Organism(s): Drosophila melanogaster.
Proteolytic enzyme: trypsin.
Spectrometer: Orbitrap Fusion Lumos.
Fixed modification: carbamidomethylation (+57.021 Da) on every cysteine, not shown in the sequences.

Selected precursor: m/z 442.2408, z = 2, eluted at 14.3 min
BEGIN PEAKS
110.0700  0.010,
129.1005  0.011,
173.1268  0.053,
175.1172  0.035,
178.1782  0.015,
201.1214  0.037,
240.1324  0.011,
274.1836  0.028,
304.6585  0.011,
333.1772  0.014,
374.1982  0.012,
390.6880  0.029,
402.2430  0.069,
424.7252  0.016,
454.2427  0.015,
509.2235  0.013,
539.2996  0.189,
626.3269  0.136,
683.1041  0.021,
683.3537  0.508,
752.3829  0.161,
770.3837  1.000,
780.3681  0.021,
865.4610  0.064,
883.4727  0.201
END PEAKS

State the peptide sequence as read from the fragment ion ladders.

The precursor has m/z 442.2408 and charge 2+, which gives a neutral mass of 882.467 Da.

In the y series, reading runs from the C-terminus and begins at water plus a proton (19.018):
y1 175.1172: +156.0994 = R
y2 274.1836: +99.0664 = V
y3 402.2430: +128.0594 = Q
y4 539.2996: +137.0566 = H
y5 626.3269: +87.0273 = S
y6 683.3537: +57.0268 = G
y7 770.3837: +87.0300 = S
The gap from the last y ion to the whole peptide (MH+) is 113.09, which corresponds to L/I

Calculated mass 882.467 Da; matched peptide LSGSHQVR. The masses do not tell L from I, so that choice is not read from the ladders.

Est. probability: 0.99
Identified fragments: {"110.07": "immonium H", "173.13": "a2", "175.12": "y1", "201.12": "b2", "240.13": "b3-H2O", "274.18": "y2", "333.18": "y6-H2O++", "402.24": "y3", "539.30": "y4", "626.33": "y5", "683.35": "y6", "770.38": "y7"}